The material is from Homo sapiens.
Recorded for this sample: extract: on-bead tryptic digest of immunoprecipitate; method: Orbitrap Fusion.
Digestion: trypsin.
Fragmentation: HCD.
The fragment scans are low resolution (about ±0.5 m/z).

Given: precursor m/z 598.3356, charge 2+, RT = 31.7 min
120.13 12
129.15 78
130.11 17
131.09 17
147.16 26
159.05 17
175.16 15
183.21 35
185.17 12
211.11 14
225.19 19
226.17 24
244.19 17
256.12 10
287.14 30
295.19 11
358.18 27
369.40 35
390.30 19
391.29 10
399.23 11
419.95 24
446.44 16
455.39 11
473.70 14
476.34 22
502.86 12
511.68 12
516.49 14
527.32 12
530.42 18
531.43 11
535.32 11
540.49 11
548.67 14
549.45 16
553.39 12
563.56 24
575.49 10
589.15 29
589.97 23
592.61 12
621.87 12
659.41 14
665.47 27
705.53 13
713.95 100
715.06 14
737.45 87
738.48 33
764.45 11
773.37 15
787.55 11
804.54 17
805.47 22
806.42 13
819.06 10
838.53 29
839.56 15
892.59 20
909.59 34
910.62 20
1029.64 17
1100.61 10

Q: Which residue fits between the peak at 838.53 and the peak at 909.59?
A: Gap 71.06: alanine (A), residue mass 71.04.

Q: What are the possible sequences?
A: (ac)-MIATPLKHSR
Estimated confidence: 0.99
Other candidates: nothing close

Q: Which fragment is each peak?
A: 175.16: y1; 244.19: y2-H2O; 287.14: b2; 358.18: b3; 369.40: y6^2; 399.23: y3; 419.95: y7^2; 455.39: y8^2; 527.32: y4; 737.45: y6; 738.48: y6+i; 838.53: y7; 839.56: y7+i; 909.59: y8; 910.62: y8+i